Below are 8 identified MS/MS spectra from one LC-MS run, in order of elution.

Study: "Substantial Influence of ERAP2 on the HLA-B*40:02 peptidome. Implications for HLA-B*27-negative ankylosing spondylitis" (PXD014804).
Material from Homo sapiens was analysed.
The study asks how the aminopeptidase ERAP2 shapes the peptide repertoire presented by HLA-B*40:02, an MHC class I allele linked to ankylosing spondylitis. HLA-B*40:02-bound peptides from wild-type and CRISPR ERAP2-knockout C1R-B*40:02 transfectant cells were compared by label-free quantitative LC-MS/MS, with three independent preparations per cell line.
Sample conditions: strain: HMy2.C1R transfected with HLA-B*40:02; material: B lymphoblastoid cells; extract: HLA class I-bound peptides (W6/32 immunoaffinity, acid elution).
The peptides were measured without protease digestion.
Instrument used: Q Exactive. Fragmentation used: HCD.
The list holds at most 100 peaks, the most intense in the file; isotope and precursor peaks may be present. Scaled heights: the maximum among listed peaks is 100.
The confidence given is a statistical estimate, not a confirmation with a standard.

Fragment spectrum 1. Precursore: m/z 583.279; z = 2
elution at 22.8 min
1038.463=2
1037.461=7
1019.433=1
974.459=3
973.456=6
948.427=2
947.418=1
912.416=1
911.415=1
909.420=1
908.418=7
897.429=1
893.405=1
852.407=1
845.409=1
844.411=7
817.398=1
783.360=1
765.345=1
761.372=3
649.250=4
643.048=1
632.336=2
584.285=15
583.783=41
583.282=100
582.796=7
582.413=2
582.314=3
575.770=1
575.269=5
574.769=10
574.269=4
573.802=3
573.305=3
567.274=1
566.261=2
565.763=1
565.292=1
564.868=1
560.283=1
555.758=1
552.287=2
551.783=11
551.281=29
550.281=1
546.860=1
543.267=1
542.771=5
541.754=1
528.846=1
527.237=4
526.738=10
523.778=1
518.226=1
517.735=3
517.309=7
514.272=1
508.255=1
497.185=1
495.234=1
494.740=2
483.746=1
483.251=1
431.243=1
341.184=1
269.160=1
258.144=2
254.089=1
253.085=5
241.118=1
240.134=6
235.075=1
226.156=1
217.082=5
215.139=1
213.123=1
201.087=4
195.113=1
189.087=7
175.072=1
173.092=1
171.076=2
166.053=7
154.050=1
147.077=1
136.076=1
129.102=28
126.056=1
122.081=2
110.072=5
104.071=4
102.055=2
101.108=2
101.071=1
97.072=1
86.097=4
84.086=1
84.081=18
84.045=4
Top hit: KEM(ox)EDTQRL
Chance of being right: 0.99
Runners-up: none in contention
Marked peaks:
| m/z | ion |
|---|---|
| 517.309 | y4 |
| 632.336 | y5 +D |
| 761.372 | y6 +E |
| 908.418 | y7 +M(ox) |
| 1037.461 | y8 +E |
| 258.144 | b2 +KE |
| 649.250 | b5 +M(ox)ED |
| 517.735 | b8^2 +TQR |
| 973.456 | y8-CH4SO |
| 1019.433 | y8-H2O |
| 240.134 | b2-H2O |
| 241.118 | b2-NH3 |
| 341.184 | b3-CH4SO |
| 101.108 | a1 |
| 551.281 | p-CH4SO^2 |
| 574.269 | p-H2O^2 |
| 574.769 | p-NH3^2 |
| 583.282 | p^2 |
| 84.045 | E-H2O immonium |
| 84.081 | K-NH3 immonium |
| 86.097 | L/I immonium |
| 101.071 | Q immonium |
| 102.055 | E immonium |
| 551.783 | p-CH4SO^2 iso1 |
| 552.287 | p-CH4SO^2 iso2 |
| 575.269 | p-NH3^2 iso1 |
| 575.770 | p-NH3^2 iso2 |
| 583.783 | p^2 iso1 |
| 584.285 | p^2 iso2 |
| 909.420 | y7 iso1 |
| 974.459 | y8-CH4SO iso1 |
| 1038.463 | y8 iso1 |

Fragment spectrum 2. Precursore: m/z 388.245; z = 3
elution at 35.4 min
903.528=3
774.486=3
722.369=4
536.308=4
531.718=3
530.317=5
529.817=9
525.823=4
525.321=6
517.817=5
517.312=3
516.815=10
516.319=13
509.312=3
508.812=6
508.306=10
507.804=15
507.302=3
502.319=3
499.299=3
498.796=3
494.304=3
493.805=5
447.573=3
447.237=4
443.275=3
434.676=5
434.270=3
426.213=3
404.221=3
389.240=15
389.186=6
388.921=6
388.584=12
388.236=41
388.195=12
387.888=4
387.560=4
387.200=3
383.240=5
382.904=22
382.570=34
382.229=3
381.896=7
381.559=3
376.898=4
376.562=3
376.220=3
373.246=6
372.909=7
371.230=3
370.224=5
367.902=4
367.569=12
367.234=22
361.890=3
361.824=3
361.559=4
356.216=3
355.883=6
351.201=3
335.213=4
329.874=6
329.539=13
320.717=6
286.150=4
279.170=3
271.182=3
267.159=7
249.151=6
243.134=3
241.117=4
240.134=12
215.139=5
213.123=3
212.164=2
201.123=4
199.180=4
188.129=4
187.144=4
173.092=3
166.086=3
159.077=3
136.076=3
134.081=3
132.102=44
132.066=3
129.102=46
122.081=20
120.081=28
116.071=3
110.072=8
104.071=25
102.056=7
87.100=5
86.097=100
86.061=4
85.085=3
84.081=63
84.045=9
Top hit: KEKKIKEFL
Chance of being right: 0.99
Runners-up: none in contention
Marked peaks:
| m/z | ion |
|---|---|
| 132.102 | y1 +L |
| 279.170 | y2 +F |
| 536.308 | y4 +KE |
| 516.319 | b8^2 |
| 240.134 | b2-H2O |
| 241.117 | b2-NH3 |
| 434.270 | b7-NH3^2 |
| 507.804 | b8-NH3^2 |
| 382.570 | p-NH3^3 |
| 371.230 | IKE internal |
| 84.045 | E-H2O immonium |
| 84.081 | K-NH3 immonium |
| 86.097 | L/I immonium |
| 102.056 | E immonium |
| 120.081 | F immonium |
| 85.085 | K-NH3 immonium iso1 |
| 87.100 | L/I immonium iso1 |
| 382.904 | p-NH3^3 iso1 |
| 383.240 | p-NH3^3 iso2 |
| 508.306 | b8-NH3^2 iso1 |
| 508.812 | b8-NH3^2 iso2 |
| 509.312 | b8-NH3^2 iso3 |

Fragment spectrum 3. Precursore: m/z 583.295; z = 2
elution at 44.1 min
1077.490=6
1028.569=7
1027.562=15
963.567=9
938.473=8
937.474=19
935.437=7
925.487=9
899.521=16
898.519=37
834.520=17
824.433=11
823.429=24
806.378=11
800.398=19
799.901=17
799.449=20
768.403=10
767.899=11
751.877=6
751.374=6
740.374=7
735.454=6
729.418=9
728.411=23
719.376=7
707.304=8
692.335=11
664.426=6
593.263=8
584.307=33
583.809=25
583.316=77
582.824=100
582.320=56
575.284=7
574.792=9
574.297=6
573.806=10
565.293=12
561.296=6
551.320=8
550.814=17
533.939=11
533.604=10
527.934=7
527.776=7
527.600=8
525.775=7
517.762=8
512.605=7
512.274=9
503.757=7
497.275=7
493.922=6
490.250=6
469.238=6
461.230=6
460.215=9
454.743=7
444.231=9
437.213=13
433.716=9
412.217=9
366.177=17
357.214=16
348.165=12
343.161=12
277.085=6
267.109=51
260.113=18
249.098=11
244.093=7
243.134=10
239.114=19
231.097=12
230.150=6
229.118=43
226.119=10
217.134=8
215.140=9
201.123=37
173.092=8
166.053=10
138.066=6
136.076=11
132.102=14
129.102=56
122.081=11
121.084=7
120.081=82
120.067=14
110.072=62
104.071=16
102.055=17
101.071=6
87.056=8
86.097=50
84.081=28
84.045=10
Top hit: VENPQTHEVL
Chance of being right: 0.99
Runners-up: none in contention
Marked peaks:
| m/z | ion |
|---|---|
| 132.102 | y1 +L |
| 497.275 | y4 +HEV |
| 823.429 | y7 +PQT |
| 412.217 | y7^2 |
| 937.474 | y8 +N |
| 469.238 | y8^2 |
| 229.118 | b2 +VE |
| 343.161 | b3 +N |
| 806.378 | b7 |
| 201.123 | a2 |
| 574.297 | p-H2O^2 |
| 593.263 | PQTHE internal |
| 692.335 | PQTHEV internal |
| 84.045 | E-H2O immonium |
| 86.097 | L/I immonium |
| 87.056 | N immonium |
| 101.071 | Q immonium |
| 102.055 | E immonium |
| 110.072 | H immonium |
| 824.433 | y7 iso1 |
| 938.473 | y8 iso1 |
Further peaks fit a co-eluting peptide: HEVAPPRLVM(ox) (2+), giving y1 166.053, b2 267.109, b3 366.177, b4 437.213, y6 728.411, y7 799.449, y8 898.519, y9 1027.562

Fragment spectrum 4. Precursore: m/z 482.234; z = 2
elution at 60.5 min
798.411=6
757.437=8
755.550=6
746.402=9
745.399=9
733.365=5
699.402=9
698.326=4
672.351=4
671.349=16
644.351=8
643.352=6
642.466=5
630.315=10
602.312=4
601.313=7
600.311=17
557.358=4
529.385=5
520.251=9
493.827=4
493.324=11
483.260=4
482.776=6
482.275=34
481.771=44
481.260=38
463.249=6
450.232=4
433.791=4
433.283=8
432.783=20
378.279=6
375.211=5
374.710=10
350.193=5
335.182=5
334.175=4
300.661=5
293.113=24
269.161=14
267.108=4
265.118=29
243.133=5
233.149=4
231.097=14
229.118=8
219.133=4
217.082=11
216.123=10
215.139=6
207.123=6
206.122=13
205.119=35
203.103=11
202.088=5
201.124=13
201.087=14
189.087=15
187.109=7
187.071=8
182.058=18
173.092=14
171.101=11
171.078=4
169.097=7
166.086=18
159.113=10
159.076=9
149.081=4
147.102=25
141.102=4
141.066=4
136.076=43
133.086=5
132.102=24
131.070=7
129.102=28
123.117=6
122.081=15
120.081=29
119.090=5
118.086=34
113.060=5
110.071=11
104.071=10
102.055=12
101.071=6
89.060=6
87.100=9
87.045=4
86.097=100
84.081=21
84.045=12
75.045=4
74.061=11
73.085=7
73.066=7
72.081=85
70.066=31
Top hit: YEAPAYHL
Chance of being right: 0.99
Runners-up: none in contention
Marked peaks:
| m/z | ion |
|---|---|
| 132.102 | y1 +L |
| 269.161 | y2 +H |
| 600.311 | y5 +PAY |
| 300.661 | y5^2 |
| 671.349 | y6 +A |
| 293.113 | b2 +YE |
| 265.118 | a2 |
| 70.066 | P immonium |
| 84.045 | E-H2O immonium |
| 86.097 | L/I immonium |
| 102.055 | E immonium |
| 110.071 | H immonium |
| 136.076 | Y immonium |
| 87.100 | L/I immonium iso1 |
| 601.313 | y5 iso1 |
| 602.312 | y5 iso2 |
| 672.351 | y6 iso1 |

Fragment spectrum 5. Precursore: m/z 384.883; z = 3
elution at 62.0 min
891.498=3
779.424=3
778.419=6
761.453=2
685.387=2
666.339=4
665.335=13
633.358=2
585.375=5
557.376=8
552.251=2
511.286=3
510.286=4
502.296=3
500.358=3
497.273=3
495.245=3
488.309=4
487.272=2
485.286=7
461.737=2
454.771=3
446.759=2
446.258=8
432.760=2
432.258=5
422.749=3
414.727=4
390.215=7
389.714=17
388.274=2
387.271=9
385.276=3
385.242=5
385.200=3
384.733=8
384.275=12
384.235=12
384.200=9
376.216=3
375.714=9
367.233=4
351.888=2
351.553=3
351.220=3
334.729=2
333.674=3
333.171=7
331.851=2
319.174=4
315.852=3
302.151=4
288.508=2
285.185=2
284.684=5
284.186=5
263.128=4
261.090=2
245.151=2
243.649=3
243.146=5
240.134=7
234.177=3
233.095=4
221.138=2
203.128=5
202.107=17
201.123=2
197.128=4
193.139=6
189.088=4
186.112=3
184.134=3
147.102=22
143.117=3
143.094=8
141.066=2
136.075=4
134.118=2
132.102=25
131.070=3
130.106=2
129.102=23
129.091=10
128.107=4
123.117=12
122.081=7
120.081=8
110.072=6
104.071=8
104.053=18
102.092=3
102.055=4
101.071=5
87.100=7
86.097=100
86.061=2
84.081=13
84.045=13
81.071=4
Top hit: MEKYLKEVL
Chance of being right: 0.95
Runners-up: none in contention
Marked peaks:
| m/z | ion |
|---|---|
| 132.102 | y1 +L |
| 488.309 | y4 +KEV |
| 261.090 | b2 +ME |
| 552.251 | b4 +KY |
| 665.335 | b5 +L |
| 333.171 | b5^2 |
| 461.737 | b7^2 +KE |
| 502.296 | y8-H2O^2 |
| 233.095 | a2 |
| 84.045 | E-H2O immonium |
| 84.081 | K-NH3 immonium |
| 86.097 | L/I immonium |
| 102.055 | E immonium |
| 104.053 | M immonium |
| 136.075 | Y immonium |
| 87.100 | L/I immonium iso1 |
| 333.674 | b5^2 iso1 |
| 666.339 | b5 iso1 |

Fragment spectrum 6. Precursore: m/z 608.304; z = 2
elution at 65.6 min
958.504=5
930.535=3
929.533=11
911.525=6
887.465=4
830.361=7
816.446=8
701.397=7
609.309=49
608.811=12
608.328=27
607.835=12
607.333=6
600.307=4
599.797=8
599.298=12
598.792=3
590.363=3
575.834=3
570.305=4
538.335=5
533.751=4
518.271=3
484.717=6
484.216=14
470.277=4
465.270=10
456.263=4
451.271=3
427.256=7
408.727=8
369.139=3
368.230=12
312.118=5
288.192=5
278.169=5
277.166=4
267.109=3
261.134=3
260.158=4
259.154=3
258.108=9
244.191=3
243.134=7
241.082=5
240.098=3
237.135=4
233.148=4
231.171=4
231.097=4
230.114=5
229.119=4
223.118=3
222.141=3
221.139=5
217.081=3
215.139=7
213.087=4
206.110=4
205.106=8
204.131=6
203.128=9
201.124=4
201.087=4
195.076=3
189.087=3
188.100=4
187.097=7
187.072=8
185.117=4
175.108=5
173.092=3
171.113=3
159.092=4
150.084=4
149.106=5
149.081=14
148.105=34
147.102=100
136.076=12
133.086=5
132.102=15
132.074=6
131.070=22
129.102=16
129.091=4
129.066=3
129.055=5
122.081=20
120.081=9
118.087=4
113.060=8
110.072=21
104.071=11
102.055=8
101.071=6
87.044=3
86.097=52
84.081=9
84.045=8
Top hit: QEAGEYAVHVL
Chance of being right: 0.99
Runners-up: none in contention
Marked peaks:
| m/z | ion |
|---|---|
| 132.102 | y1 +L |
| 231.171 | y2 +V |
| 368.230 | y3 +H |
| 538.335 | y5 +AV |
| 701.397 | y6 +Y |
| 887.465 | y8 +GE |
| 958.504 | y9 +A |
| 258.108 | b2 +QE |
| 240.098 | b2-H2O |
| 241.082 | b2-NH3 |
| 312.118 | b3-NH3 |
| 369.139 | b4-NH3 |
| 830.361 | b8-H2O |
| 484.216 | b9-H2O^2 |
| 533.751 | b10-H2O^2 |
| 101.071 | a1 |
| 230.114 | a2 |
| 599.298 | p-H2O^2 |
| 84.045 | E-H2O immonium |
| 86.097 | L/I immonium |
| 102.055 | E immonium |
| 110.072 | H immonium |
| 136.076 | Y immonium |
| 484.717 | b9-H2O^2 iso1 |
| 599.797 | p-H2O^2 iso1 |

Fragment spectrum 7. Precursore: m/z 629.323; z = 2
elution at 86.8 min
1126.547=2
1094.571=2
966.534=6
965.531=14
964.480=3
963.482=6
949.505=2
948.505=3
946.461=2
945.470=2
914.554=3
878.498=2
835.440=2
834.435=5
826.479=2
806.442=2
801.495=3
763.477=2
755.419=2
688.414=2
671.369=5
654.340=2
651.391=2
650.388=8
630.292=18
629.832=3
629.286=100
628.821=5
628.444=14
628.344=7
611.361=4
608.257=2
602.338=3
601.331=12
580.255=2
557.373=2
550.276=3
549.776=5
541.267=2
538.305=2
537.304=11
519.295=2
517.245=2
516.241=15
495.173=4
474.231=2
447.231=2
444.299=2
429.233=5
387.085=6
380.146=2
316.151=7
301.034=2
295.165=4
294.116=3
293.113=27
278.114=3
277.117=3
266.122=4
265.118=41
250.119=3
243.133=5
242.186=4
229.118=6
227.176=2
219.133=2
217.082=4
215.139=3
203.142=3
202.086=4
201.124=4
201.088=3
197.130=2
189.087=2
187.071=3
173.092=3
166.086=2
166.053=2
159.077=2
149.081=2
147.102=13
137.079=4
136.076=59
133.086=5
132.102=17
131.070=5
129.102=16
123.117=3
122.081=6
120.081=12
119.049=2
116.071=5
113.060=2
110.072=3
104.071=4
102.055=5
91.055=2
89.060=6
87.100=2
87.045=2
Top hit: YESDILKNYL
Chance of being right: 0.99
Runners-up: none in contention
Marked peaks:
| m/z | ion |
|---|---|
| 132.102 | y1 +L |
| 295.165 | y2 +Y |
| 537.304 | y4 +KN |
| 650.388 | y5 +L |
| 763.477 | y6 +I |
| 878.498 | y7 +D |
| 965.531 | y8 +S |
| 1094.571 | y9 +E |
| 293.113 | b2 +YE |
| 380.146 | b3 +S |
| 495.173 | b4 +D |
| 608.257 | b5 +I |
| 963.482 | b8 +LKN |
| 1126.547 | b9 +Y |
| 519.295 | y4-H2O |
| 948.505 | y8-NH3 |
| 945.470 | b8-H2O |
| 946.461 | b8-NH3 |
| 265.118 | a2 |
| 189.087 | ES-CO internal |
| 201.124 | DI-CO internal |
| 217.082 | ES internal |
| 227.176 | IL internal |
| 229.118 | DI internal |
| 242.186 | LK internal |
| 250.119 | NY-CO internal |
| 278.114 | NY internal |
| 316.151 | SDI internal |
| 429.233 | SDIL internal |
| 102.055 | E immonium |
| 136.076 | Y immonium |
| 137.079 | Y immonium iso1 |
| 266.122 | a2 iso1 |
| 294.116 | b2 iso1 |
| 538.305 | y4 iso1 |
| 651.391 | y5 iso1 |
| 949.505 | y8-NH3 iso1 |
| 964.480 | b8 iso1 |
| 966.534 | y8 iso1 |

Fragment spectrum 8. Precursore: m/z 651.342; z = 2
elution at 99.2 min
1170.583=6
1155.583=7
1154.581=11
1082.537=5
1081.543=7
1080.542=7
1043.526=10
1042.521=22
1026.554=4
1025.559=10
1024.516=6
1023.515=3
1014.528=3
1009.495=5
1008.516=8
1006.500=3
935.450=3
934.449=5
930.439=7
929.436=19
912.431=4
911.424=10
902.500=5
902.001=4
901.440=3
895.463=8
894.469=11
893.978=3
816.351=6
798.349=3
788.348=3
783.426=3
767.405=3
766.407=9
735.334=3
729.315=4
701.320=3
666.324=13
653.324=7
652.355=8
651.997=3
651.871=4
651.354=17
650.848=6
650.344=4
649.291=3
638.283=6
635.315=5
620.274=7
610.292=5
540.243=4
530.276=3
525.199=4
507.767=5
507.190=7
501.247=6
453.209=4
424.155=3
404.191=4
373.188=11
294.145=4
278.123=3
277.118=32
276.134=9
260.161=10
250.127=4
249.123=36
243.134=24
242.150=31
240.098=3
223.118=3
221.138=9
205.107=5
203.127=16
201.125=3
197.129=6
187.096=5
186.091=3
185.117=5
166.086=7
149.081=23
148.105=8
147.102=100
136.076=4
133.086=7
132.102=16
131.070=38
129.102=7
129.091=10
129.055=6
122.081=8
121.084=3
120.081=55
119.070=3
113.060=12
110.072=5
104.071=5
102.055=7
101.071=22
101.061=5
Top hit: FESDLHSLLQL
Chance of being right: 0.99
Runners-up: none in contention
Marked peaks:
| m/z | ion |
|---|---|
| 132.102 | y1 +L |
| 260.161 | y2 +Q |
| 1025.559 | y9 |
| 277.118 | b2 +FE |
| 729.315 | b6 |
| 816.351 | b7 +S |
| 929.436 | b8 +L |
| 1042.521 | b9 +L |
| 1170.583 | b10 +Q |
| 242.150 | y2-H2O |
| 243.134 | y2-NH3 |
| 798.349 | b7-H2O |
| 911.424 | b8-H2O |
| 1024.516 | b9-H2O |
| 249.123 | a2 |
| 901.440 | a8 |
| 1014.528 | a9 |
| 453.209 | SDLH internal |
| 101.071 | Q immonium |
| 102.055 | E immonium |
| 110.072 | H immonium |
| 120.081 | F immonium |
| 121.084 | F immonium iso1 |
| 250.127 | a2 iso1 |
| 278.123 | b2 iso1 |
| 912.431 | b8-H2O iso1 |
| 930.439 | b8 iso1 |
| 1026.554 | y9 iso1 |
| 1043.526 | b9 iso1 |
Further peaks fit a co-eluting peptide: FEM(ox)TLPFQQF (2+), giving y1 166.086, y2 294.145, b3 424.155, b4 525.199, b5 638.283, y5 666.324, b6 735.334